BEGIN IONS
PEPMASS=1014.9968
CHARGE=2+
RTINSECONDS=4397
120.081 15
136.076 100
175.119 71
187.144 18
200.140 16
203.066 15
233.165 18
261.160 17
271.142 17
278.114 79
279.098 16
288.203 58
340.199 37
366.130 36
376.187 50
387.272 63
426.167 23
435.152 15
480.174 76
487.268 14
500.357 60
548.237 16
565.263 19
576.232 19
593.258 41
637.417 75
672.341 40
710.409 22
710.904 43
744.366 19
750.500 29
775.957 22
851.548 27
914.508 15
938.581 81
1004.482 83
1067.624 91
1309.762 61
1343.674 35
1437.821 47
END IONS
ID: LFDYFPK[+114.0429]PYPNSEAAR (probable, 90%)
Modifications: a diglycine remnant of ubiquitin on K7
Calculated monoisotopic mass: 2027.9741 Da
Mass error: +2.4 ppm
Intensity explained: 30%
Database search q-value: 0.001
Protein match: Cytochrome c1, heme protein, mitochondrial (CYC1, P08574)
Location: 171-186
Organism: Homo sapiens
Stretches of unproven order: L1-F2, Y4-F5, P6-K7, P8-Y9, P10-A15
Fragment matches: y1 175.119 | y7 744.366 | y9 1004.482 | y11 1343.674 | y11²⁺ 672.341 | b2 261.160 | b3 376.187 | a2 233.165 | internal-FDY 426.167 | internal-FPK[+114.0429] 487.268 | immonium F 120.081 | immonium Y 136.076

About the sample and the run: Derived from Homo sapiens. Conditions of this sample: strain: U2OS; material: cells; treatment: MG132 (proteasome inhibitor); dose: 10 µM; time: 4 h; medium: DMEM with 10% fetal bovine serum; extract: diGly (K-ε-GG) antibody enrichment; fraction: pool P2. The proteins were cleaved with trypsin. Measured on Q Exactive (HCD).